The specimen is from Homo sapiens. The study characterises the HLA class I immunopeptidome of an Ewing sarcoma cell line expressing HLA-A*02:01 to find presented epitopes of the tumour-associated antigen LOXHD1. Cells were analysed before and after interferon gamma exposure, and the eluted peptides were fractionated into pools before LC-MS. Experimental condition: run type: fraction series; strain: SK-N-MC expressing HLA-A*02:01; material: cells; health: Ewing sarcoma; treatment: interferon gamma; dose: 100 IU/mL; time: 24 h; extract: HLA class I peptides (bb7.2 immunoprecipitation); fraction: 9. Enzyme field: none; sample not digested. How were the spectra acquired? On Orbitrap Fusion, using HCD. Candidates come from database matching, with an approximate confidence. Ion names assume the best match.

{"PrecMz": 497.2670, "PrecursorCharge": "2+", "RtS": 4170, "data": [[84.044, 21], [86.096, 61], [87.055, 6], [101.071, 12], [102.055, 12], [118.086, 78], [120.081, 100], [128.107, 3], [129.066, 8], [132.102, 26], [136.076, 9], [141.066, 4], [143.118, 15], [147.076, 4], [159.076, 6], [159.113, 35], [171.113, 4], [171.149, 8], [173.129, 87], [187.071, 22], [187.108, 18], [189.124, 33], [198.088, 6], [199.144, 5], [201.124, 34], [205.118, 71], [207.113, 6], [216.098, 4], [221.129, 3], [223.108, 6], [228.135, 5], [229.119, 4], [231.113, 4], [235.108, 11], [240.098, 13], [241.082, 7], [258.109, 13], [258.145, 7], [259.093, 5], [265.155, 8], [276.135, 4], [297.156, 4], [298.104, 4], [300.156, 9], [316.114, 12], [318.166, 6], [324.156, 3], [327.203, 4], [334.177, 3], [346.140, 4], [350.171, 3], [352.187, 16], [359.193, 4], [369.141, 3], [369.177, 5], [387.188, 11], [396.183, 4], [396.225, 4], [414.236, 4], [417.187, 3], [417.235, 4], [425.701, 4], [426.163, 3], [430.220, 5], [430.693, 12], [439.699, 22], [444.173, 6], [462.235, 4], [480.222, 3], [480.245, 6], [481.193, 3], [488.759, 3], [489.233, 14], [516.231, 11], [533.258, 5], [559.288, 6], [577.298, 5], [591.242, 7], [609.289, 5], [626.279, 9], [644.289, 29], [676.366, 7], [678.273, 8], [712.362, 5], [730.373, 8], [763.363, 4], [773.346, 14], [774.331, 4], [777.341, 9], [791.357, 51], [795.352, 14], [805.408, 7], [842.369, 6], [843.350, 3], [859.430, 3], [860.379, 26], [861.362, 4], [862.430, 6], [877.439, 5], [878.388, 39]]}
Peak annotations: y1 +L (132.102) | y2 +G (189.124) | y3 +E (318.166) | y4 +V (417.235) | b2 +VV (199.144) | b3 +Q (327.203) | b4 +S (414.236) | b5 +Y (577.298) | b6 +V (676.366) | b7 +E (805.408) | b8 +G (862.430) | y2-H2O (171.113) | y3-H2O (300.156) | y8-NH3 (877.439) | b4-H2O (396.225) | b5-H2O (559.288) | a2 (171.149) | imm E-H2O (84.044) | imm L/I (86.096) | imm Q (101.071) | imm E (102.055) | imm Y (136.076)
Sequence: VVQSYVEGL (99%)
Formula: C45H72N10O15; Share of listed intensity explained: 20%; Backbone bonds with an ion: 7 of 8; Source protein: 5'-3' exoribonuclease 2 (XRN2, Q9H0D6); Residues: 538-546; Measured neutral mass: 992.519 Da; Order not fixed by the main ion series: none
Likely also present: SLGEEQFSV/2 at m/z 498.24, with y1 (118.086) | b2 (201.124) | y2 (205.118) | b3 (258.145) | y3 (352.187) | b4 (387.188) | y4 (480.245) | b5 (516.231) | y5 (609.289) | b6 (644.289) | b7 (791.357) | y7 (795.352) | b8 (878.388)